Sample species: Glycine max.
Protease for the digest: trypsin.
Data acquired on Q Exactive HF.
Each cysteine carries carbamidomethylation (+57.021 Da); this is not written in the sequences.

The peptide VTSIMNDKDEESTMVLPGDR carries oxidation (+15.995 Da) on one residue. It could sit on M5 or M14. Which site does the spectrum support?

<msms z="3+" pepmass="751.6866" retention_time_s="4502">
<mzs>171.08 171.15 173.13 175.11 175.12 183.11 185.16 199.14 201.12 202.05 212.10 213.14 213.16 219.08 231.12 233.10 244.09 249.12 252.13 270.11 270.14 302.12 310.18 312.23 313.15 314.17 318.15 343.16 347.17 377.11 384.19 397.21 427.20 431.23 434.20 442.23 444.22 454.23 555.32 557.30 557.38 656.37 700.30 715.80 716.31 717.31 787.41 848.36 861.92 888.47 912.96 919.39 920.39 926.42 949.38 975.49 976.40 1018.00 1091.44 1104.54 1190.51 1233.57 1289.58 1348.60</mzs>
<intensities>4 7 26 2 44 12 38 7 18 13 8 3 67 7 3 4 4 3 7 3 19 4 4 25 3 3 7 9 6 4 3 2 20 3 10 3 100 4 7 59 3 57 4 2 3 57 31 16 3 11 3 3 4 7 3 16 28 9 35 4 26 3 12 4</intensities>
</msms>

It is M5, and not M14, that fits y7 at 787.41, y8 at 888.47 and y9 at 975.49. The peptide is VTSIM(ox)NDKDEESTMVLPGDR; the site is M5.

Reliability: high, 99%
Fragment annotation: [(173.13, "a2"), (175.12, "y1"), (183.11, "b2-H2O"), (185.16, "int. VL-CO"), (201.12, "b2"), (213.16, "int. VL"), (231.12, "int. MV"), (233.10, "int. TM"), (270.14, "b3-H2O"), (347.17, "y3"), (377.11, "int. M(ox)ND"), (427.20, "y4-NH3"), (444.22, "y4"), (557.30, "y5"), (656.37, "y6"), (787.41, "y7"), (888.47, "y8"), (975.49, "y9"), (1104.54, "y10"), (1233.57, "y11"), (1348.60, "y12")]